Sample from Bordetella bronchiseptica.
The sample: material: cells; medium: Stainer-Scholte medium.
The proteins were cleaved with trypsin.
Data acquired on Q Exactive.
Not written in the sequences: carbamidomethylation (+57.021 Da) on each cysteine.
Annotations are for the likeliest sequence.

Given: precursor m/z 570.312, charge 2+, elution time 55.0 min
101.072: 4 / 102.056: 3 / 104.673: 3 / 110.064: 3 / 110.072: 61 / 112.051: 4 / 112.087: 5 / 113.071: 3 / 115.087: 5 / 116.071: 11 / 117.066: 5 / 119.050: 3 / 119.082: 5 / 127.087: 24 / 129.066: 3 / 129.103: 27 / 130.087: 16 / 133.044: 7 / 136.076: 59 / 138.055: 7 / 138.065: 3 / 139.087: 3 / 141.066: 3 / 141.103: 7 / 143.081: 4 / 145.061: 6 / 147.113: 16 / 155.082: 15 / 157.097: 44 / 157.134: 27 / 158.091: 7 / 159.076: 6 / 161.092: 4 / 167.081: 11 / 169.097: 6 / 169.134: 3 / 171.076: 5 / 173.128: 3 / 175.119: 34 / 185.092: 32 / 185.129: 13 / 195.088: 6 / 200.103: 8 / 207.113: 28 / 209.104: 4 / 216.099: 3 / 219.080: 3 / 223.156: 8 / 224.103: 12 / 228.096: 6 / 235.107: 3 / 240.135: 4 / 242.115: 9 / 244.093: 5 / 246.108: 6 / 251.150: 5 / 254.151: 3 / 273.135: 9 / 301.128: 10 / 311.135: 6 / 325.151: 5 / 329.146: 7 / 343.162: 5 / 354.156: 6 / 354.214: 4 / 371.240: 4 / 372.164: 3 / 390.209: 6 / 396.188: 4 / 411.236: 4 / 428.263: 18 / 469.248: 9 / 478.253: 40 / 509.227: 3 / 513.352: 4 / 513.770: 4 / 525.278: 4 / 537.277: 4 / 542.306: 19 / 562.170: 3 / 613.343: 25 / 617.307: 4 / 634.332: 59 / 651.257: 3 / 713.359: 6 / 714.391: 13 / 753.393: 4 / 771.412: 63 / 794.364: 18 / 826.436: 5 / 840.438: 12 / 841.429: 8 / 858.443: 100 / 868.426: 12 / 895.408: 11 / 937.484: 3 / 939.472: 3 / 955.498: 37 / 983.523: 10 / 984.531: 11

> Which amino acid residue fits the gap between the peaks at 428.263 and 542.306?
Measured gap 114.043 versus residue mass 114.043: a match to asparagine (N).

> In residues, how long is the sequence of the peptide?
Length: 12 residues.

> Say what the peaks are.
  175.119 y(1)
  371.240 y(3)
  428.263 y(4)
  542.306 y(5)
  613.343 y(6)
  714.391 y(7)
  771.412 y(8)
  858.443 y(9)
  955.498 y(10)
  478.253 y(10)(2+)
  513.770 y(11)(2+)
  185.129 b(2)
  158.091 y(1)-NH3
  354.214 y(3)-NH3
  411.236 y(4)-NH3
  525.278 y(5)-NH3
  840.438 y(9)-H2O
  937.484 y(10)-H2O
  469.248 y(10)-H2O(2+)
  157.134 a(2)
  224.103 internal PSG-H2O
  242.115 internal PSG
  246.108 internal SGT
  254.151 internal GPV
  343.162 internal PSGT
  112.087 immonium R-NH3

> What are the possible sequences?
#1 LAPSGTANGPVR [0.99]

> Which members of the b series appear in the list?
b2.

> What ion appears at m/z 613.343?
At m/z 613.343 the ion is y(6), which denotes the last 6 residues (ANGPVR), charge 1+.

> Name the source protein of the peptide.
2-oxoacid:ferredoxin/flavodoxin oxidoreductase, gamma subunit (L490_4197, A0ABR4RHM2), residues 774 to 785.